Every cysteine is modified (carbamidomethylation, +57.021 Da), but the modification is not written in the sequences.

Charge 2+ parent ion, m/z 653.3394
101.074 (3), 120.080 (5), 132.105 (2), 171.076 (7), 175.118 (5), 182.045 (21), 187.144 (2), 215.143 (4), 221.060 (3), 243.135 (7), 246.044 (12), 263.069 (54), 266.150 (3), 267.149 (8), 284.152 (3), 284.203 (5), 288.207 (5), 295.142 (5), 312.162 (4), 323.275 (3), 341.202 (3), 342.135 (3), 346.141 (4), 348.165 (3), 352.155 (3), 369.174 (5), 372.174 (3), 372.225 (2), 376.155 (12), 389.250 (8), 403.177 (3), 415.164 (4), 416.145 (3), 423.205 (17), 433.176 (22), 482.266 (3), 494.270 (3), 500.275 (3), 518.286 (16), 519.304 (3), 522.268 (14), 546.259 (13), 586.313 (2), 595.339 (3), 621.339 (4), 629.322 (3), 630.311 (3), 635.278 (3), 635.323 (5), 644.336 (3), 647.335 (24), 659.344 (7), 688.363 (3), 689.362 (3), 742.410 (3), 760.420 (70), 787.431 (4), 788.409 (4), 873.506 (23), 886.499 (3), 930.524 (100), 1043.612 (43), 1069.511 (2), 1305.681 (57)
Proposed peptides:
1. DM(ox)IGILEETIR - firm, 99%
Modified residues: oxidation on M2 | Calculated mass: 1304.6646 Da | Mass error: -0.3 ppm | Matched intensity: 70% | Neutral mass: 1304.664 Da | Order not fixed by the main ion series: D1-M2
Assigned peaks: 175.118: y1; 288.207: y2; 389.250: y3; 647.335: y5; 760.420: y6; 873.506: y7; 930.524: y8; 1043.612: y9; 263.069: b2; 376.155: b3; 433.176: b4; 546.259: b5; 659.344: b6; 372.225: y3-NH3; 629.322: y5-H2O; 630.311: y5-NH3; 742.410: y6-H2O; 415.164: b4-H2O; 621.339: prec-CH4SO^2; 644.336: prec-H2O^2; 1305.681: prec; 243.135: internal LE; 372.174: internal LEE

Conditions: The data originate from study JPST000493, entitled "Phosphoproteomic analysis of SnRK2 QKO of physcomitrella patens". Sample details: organism: Physcomitrella patens. Proteolytic enzyme: trypsin. Mass spectrometer: TripleTOF 5600.